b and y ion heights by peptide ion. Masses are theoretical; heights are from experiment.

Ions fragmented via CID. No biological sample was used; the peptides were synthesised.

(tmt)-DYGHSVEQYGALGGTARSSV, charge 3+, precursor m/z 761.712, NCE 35
345.197 3 b1
351.674 2 b4 2+
395.190 6 b5 2+
444.724 4 b6 2+
448.251 3 y4
508.260 1 b2
509.246 13 b7 2+
519.289 4 y5
565.282 3 b3
573.275 47 b8 2+
620.336 5 y6
633.826 1 y13 2+
654.807 38 b9 2+
677.358 20 y7
683.317 59 b10 2+
698.347 1 y14 2+
702.341 7 b4
718.836 100 b11 2+
734.379 68 y8
775.378 16 b12 2+
789.373 4 b5
803.889 25 b13 2+
832.399 7 b14 2+
847.463 25 y9
859.926 2 y17 2+
882.923 4 b15 2+
888.441 6 b6
918.500 13 y10
969.969 2 y19 2+
975.522 31 y11
996.492 8 b17 2+
1017.484 5 b7
1040.008 3 b18 2+
1083.524 1 b19 2+
1138.585 11 y12
1145.542 2 b8
1266.644 4 y13
1395.686 3 y14

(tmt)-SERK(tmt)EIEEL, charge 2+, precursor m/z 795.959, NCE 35
317.202 1 b1
390.187 2 y3
446.245 6 b2
480.306 2 b4 2+
503.271 2 y4
544.827 38 b5 2+
573.340 26 y7 2+
601.369 16 b6 2+
602.346 8 b3
632.314 1 y5
637.861 10 y8 2+
665.890 83 b7 2+
730.411 100 b8 2+
989.572 4 y6
1088.646 3 b5
1145.673 9 y7
1201.730 1 b6

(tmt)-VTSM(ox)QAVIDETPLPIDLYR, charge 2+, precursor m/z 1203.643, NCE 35
430.286 13 b2
451.266 53 y3
517.318 13 b3
566.293 13 y4
776.430 73 y6
792.412 13 b5
863.449 27 b6
962.518 60 b7
986.567 80 y8
1075.602 27 b8
1087.615 73 y9
1190.629 47 b9
1216.657 100 y10
1319.671 53 b10
1331.684 53 y11
1420.719 27 b11
1444.768 53 y12
1543.837 27 y13
1614.874 27 y14
1630.856 20 b13
1956.020 20 b16

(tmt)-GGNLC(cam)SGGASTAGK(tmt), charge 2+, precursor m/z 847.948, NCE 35
344.213 14 b2
376.276 57 y1
433.297 79 y2
439.251 29 y8 2+
458.256 50 b3
504.334 71 y3
562.782 29 y10 2+
571.340 50 b4
605.382 50 y4
619.324 7 y11 2+
676.346 21 y12 2+
692.414 86 y5
704.856 29 y13 2+
731.371 100 b5
763.451 57 y6
818.403 100 b6
820.473 93 y7
875.424 64 b7
877.494 57 y8
932.446 21 b8
964.526 93 y9
1003.483 50 b9
1090.515 36 b10
1124.557 100 y10
1191.562 64 b11
1237.641 14 y11
1262.600 36 b12
1319.621 21 b13

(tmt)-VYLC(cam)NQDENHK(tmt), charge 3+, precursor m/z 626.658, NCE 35
188.642 3 y1 2+
257.171 22 y2 2+
314.192 17 y3 2+
329.239 16 b1
376.276 100 y1
378.714 13 y4 2+
436.227 14 y5 2+
492.302 48 b2
500.256 3 y6 2+
513.335 57 y2
557.278 11 y7 2+
605.386 92 b3
637.293 6 y8 2+
693.835 32 y9 2+
751.848 44 b10 2+
756.420 14 y4
765.417 44 b4
775.367 35 y10 2+
871.447 19 y5
879.460 22 b5
999.506 2 y6
1007.518 14 b6
1113.549 2 y7
1122.545 33 b7
1251.588 10 b8
1365.631 13 b9

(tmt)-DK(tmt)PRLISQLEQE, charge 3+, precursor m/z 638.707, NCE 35
276.119 4 y2
345.197 8 b1
478.308 3 b4 2+
534.850 3 b5 2+
591.392 5 b6 2+
606.833 1 y10 2+
698.937 31 b8 2+
733.336 3 y6
755.479 35 b9 2+
785.462 5 y11 2+
820.001 100 b10 2+
884.030 49 b11 2+

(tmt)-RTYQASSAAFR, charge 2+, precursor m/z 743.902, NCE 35
322.187 4 y2
355.185 1 y7 2+
386.271 30 b1
393.224 7 y3
425.243 4 b5 2+
464.262 11 y4
468.759 3 b6 2+
487.319 22 b2
500.746 13 y9 2+
512.275 18 b7 2+
547.793 53 b8 2+
551.294 13 y5
583.312 100 b9 2+
638.326 20 y6
650.382 9 b3
656.846 94 b10 2+
709.363 29 y7
778.441 10 b4
837.421 11 y8
849.478 9 b5
936.510 8 b6
1000.485 33 y9
1023.542 10 b7
1094.579 17 b8
1101.532 90 y10
1165.616 38 b9
1312.685 85 b10

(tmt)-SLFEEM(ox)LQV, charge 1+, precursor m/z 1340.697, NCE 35
430.286 5 b2
577.355 13 b3
706.397 28 b4
835.440 48 b5
911.418 1 y7
982.475 40 b6
1024.502 2 y8
1095.559 67 b7
1223.618 100 b8

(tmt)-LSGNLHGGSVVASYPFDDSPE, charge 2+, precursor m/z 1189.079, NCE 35
343.254 1 b1
430.286 2 b2
487.308 2 b3
562.199 25 y5
576.322 5 b10 2+
601.351 11 b4
625.856 12 b11 2+
661.375 16 b12 2+
704.891 8 b13 2+
709.268 1 y6
714.435 17 b5
786.423 9 b14 2+
806.320 61 y7
832.365 2 y16 2+
834.949 2 b15 2+
851.494 28 b6
888.907 2 y17 2+
908.515 19 b7
945.929 3 y18 2+
965.537 37 b8
969.384 29 y8
974.440 3 y19 2+
1017.956 5 y20 2+
1023.510 100 b18 2+
1052.569 16 b9
1056.416 11 y9
1067.026 41 b19 2+
1115.552 31 b20 2+
1127.453 11 y10
1151.637 28 b10
1226.521 3 y11
1250.705 57 b11
1321.743 44 b12
1325.590 3 y12
1408.775 20 b13
1412.622 1 y13
1469.643 1 y14
1526.665 6 y15
1571.838 59 b14
1663.724 3 y16
1776.807 2 y17
1815.959 2 b16
1947.872 1 y19

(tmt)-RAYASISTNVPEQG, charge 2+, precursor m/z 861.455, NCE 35
386.271 2 b1
430.193 37 y4
457.308 1 b2
489.782 1 b7 2+
529.262 4 y5
540.306 2 b8 2+
597.327 43 b9 2+
620.372 4 b3
643.305 1 y6
646.862 34 b10 2+
691.409 4 b4
695.388 5 b11 2+
744.352 2 y7
759.909 21 b12 2+
778.441 5 b5
823.939 50 b13 2+
831.384 5 y8
891.525 12 b6
978.557 4 b7
1079.605 4 b8
1193.648 16 b9
1265.601 14 y12
1292.716 100 b10
1518.811 2 b12

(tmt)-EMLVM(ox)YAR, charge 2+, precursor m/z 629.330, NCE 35
246.156 4 y2
359.213 69 b1
384.707 3 y6 2+
409.219 20 y3
450.228 15 y7 2+
490.253 40 b2
556.255 16 y4
603.337 58 b3
655.323 18 y5
702.406 100 b4
768.407 24 y6
849.441 67 b5
899.448 58 y7
1012.505 32 b6
1083.542 51 b7